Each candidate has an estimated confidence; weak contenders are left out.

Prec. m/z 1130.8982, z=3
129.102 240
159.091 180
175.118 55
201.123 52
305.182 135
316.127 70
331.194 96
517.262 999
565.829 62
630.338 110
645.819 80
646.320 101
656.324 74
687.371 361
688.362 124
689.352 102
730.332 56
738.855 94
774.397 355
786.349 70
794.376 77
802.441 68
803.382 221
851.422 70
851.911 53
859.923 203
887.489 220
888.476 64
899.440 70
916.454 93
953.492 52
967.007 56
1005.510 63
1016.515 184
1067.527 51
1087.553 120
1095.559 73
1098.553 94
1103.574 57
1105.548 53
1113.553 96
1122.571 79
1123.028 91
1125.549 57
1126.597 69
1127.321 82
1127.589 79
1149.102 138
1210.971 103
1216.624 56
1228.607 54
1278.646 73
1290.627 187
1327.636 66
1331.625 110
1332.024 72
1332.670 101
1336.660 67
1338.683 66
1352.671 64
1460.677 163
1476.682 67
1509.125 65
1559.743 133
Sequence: KFAENVLDSTNAWELIVEDEAELSGLPDSAK
Est. probability: 99%
Mods: none; Formula: C149H232N36O54; Precursor mass error: +6.3 ppm; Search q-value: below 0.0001; Source protein: oligopeptidase A (Amuc_2167, B2UPU6); Position in protein: 166-196; Species: Akkermansia muciniphila; Measured neutral mass: 3389.673 Da; Order taken from the database: K1-V6, D8-T10, N11-A12, P27-D28, S29-K31
Fragment matches: y1-H2O at 129.102; imm W at 159.091; y2-NH3 at 201.123; y3 at 305.182; internal-WE at 316.127; y5 at 517.262; y6 at 630.338; b12++ at 645.819; b12++ isotope at 646.320; y7 at 687.371; b6 at 689.352; b13-NH3++ at 730.332; b13++ at 738.855; y8 at 774.397; b14-H2O++ at 794.376; b7 at 802.441; b14++ at 803.382; b15-NH3++ at 851.422; b15++ at 859.923; y9 at 887.489; b16++ at 916.454; y10 at 1016.515; y11 at 1087.553; b10 at 1105.548; y12 at 1216.624; y23-H2O++ at 1228.607; b12 at 1290.627; y13 at 1331.625; b24++ at 1352.671; y14 at 1460.677; b13 at 1476.682; y15 at 1559.743

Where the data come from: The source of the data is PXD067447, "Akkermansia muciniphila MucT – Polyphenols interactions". Biological source: Akkermansia muciniphila ATCC BAA-835. Experimental condition: strain: MucT (ATCC BAA-835); material: cells; medium: basal medium; treatment: vehicle control; time: 12 h. Proteolysis: trypsin. The fragmentation method was HCD, and the measurements were made on Orbitrap Exploris 480.